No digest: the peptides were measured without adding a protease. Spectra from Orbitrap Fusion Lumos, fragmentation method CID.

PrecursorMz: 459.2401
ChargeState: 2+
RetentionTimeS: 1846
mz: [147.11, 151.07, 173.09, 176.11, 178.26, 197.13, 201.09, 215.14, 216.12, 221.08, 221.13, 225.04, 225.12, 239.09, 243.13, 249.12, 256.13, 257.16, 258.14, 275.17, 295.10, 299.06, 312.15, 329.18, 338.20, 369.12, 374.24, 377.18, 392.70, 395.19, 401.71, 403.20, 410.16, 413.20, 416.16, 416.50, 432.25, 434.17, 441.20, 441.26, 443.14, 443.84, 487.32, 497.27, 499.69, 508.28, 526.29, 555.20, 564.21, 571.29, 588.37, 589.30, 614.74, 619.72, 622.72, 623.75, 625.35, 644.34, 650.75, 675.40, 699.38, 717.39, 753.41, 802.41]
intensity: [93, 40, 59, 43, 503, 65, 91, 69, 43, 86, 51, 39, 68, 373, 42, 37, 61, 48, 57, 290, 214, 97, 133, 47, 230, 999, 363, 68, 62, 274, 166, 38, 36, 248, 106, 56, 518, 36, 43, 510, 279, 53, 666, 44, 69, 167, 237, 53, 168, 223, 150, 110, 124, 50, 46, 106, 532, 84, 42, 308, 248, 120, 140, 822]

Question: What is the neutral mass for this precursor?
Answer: The calculation (m/z − 1.00728) × 2 returns 916.466 Da.

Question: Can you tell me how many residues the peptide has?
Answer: It contains 9 residues.

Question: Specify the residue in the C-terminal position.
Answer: Proline, written P.

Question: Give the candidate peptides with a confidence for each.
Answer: AEKPAFGTP - firm, 99%

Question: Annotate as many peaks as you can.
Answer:
ion	m/z
a2	173.09
b2	201.09
y3-H2O	256.13
b3-NH3	312.15
b3	329.18
internal AFGT	377.18
b8-H2O^2	392.70
b8^2	401.71
y4-H2O	403.20
b5	497.27
y6-H2O	571.29
y6	589.30
b6	644.34
y7-H2O	699.38
y7	717.39
b8	802.41